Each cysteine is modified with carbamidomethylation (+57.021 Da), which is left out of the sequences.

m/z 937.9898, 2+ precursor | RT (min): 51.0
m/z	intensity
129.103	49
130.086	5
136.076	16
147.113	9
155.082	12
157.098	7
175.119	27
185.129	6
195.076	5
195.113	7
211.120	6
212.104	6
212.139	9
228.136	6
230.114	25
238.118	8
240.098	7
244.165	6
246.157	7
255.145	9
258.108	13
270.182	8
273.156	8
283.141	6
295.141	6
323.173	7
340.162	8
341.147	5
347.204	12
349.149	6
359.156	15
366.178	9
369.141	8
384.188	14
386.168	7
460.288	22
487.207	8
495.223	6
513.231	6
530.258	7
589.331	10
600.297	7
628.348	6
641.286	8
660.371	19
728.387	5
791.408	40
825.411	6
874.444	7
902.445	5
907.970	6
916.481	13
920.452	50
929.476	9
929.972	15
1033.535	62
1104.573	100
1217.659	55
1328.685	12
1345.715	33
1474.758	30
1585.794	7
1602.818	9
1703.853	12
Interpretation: [Carbamyl]-KTQEQLALEMAELTAR (almost certain)
Formula: C78H135N23O28S | Precursor error: +4.4 ppm | Explained intensity: 72% | Measured neutral mass: 1873.965 Da | Residues whose order the peaks leave open: none
Ion assignments:
129.103	49	?
130.086	5	?
136.076	16	?
147.113	9	?
155.082	12	?
157.098	7	?
175.119	27	y1
185.129	6	internal-LA
195.076	5	?
195.113	7	?
211.120	6	?
212.104	6	internal-TQ-H2O
212.139	9	?
228.136	6	?
230.114	25	internal-TQ
238.118	8	?
240.098	7	internal-QE-H2O
244.165	6	?
246.157	7	y2
255.145	9	b2-H2O
258.108	13	internal-QE
270.182	8	?
273.156	8	b2
283.141	6	?
295.141	6	?
323.173	7	?
340.162	8	?
341.147	5	internal-TQE-H2O
347.204	12	y3
349.149	6	?
359.156	15	internal-TQE
366.178	9	?
369.141	8	?
384.188	14	b3-NH3
386.168	7	internal-QEQ
460.288	22	y4
487.207	8	?
495.223	6	?
513.231	6	b4-NH3
530.258	7	b4
589.331	10	y5
600.297	7	?
628.348	6	?
641.286	8	b5-NH3
660.371	19	y6
728.387	5	?
791.408	40	y7
825.411	6	b7-NH3
874.444	7	?
902.445	5	y8-H2O
907.970	6	?
916.481	13	?
920.452	50	y8
929.476	9	prec-NH3++
929.972	15	prec-NH3++ 13C
1033.535	62	y9
1104.573	100	y10
1217.659	55	y11
1328.685	12	y12-NH3
1345.715	33	y12
1474.758	30	y13
1585.794	7	y14-NH3
1602.818	9	y14
1703.853	12	y15

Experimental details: Source species: Homo sapiens. Sample conditions: material: lung tissue; clinical group: lung squamous cell carcinoma tumor; method: label-free LC-MS/MS, Q Exactive, basic reversed-phase fractionation; fraction: bRPLC fraction 02. The proteins underwent trypsin digestion. Fragmentation technique: HCD.